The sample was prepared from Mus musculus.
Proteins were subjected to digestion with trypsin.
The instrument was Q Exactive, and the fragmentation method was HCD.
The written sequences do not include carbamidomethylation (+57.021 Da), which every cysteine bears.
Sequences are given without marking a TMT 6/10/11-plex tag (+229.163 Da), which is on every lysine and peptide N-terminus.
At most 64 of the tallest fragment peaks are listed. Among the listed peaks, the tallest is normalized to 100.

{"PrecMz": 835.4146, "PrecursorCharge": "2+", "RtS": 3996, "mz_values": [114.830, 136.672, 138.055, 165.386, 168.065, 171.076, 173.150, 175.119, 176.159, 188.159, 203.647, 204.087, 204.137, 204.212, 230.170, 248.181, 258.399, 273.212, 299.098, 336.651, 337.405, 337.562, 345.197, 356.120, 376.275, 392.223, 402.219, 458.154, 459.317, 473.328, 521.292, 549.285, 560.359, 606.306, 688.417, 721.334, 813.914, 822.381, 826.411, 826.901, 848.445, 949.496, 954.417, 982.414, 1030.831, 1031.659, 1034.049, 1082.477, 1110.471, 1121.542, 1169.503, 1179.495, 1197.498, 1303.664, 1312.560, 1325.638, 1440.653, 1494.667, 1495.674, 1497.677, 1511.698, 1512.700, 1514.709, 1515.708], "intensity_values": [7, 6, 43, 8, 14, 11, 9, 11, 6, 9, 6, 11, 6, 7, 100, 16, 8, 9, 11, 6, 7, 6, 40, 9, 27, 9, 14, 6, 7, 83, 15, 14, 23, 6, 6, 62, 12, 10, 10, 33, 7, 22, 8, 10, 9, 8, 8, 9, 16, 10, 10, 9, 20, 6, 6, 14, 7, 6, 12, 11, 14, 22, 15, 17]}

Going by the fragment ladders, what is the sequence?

The precursor sits at m/z 835.4146 with charge 2+, so the neutral mass is 1668.815 Da.

y ions read from the C-terminal end; the starting point is water plus a proton (19.018):
y1 376.275: +357.257 = K(+229.16)
y2 473.328: +97.053 = P
y3 560.359: +87.031 = S
y4 688.417: +128.058 = Q
y5 848.445: +160.028 = C(+57.02)
y6 949.496: +101.051 = T
y8 1121.542: +172.046 = a gap (could be D + G, in either order)
y10 1325.638: +204.096 = a gap (could be F + G, in either order)
Final y -> MH+: 344.18 = D with the terminal +229.16

b series, reading in from the N-terminus, initial value a proton (1.007):
b1 345.197: +344.190 = D with the terminal +229.16
b2 402.219: +57.022 = G
b3 549.285: +147.066 = F
b4 606.306: +57.021 = G
b5 721.334: +115.028 = D
b6 822.381: +101.047 = T
b7 982.414: +160.033 = C(+57.02)
b8 1110.471: +128.057 = Q
b9 1197.498: +87.027 = S
Step from the final b ion to the whole peptide (MH+ - H2O): 454.31 = a gap (could be K(+229.16) + P, in either order)

With a calculated mass of 1668.818 Da, DGFGDTCQSPK is the matched peptide.

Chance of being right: 0.99
Explained peaks:
| m/z | ion |
|---|---|
| 376.275 | y1 |
| 473.328 | y2 |
| 560.359 | y3 |
| 688.417 | y4 |
| 848.445 | y5 |
| 949.496 | y6 |
| 1121.542 | y8 |
| 1325.638 | y10 |
| 345.197 | b1 |
| 402.219 | b2 |
| 549.285 | b3 |
| 606.306 | b4 |
| 721.334 | b5 |
| 822.381 | b6 |
| 982.414 | b7 |
| 1110.471 | b8 |
| 1197.498 | b9 |
| 1179.495 | b9-H2O |
| 521.292 | a3 |
| 954.417 | a7 |
| 1082.477 | a8 |
| 1169.503 | a9 |
| 826.411 | p-H2O^2 |
| 826.901 | p-NH3^2 |
| 230.170 | tag ion |